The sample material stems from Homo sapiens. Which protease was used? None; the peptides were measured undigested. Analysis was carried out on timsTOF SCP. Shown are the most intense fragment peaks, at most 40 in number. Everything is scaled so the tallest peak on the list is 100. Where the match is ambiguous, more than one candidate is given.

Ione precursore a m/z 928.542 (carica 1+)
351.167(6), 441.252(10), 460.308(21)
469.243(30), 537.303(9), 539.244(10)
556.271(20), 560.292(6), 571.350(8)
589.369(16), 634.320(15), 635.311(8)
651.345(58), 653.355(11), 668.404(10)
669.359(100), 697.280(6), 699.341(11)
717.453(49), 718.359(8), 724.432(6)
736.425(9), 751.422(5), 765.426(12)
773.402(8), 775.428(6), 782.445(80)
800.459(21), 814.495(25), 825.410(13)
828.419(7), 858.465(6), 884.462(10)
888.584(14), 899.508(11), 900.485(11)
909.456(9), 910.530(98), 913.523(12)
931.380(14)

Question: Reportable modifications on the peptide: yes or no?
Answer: No reportable modification.

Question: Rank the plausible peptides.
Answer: NPKESILK, probability 0.99

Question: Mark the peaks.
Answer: 669.359 is b6+; 910.530 is parent-H2O+; 782.445 is b7+; 651.345 is b6-H2O+; 717.453 is y6+; 469.243 is b4+; 814.495 is y7+; 460.308 is y4+; 556.271 is b5+; 589.369 is y5+; 765.426 is b7-NH3+; 668.404 is int PKESIL; 539.244 is b5-NH3+; 441.252 is a4+; 571.350 is y5-H2O+

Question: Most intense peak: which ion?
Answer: The m/z 669.359 peak is b6+, meaning the first 6 residues (NPKESI), charge 1+.

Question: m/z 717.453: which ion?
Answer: m/z 717.453 represents y6+, namely the last 6 residues (KESILK), charge 1+.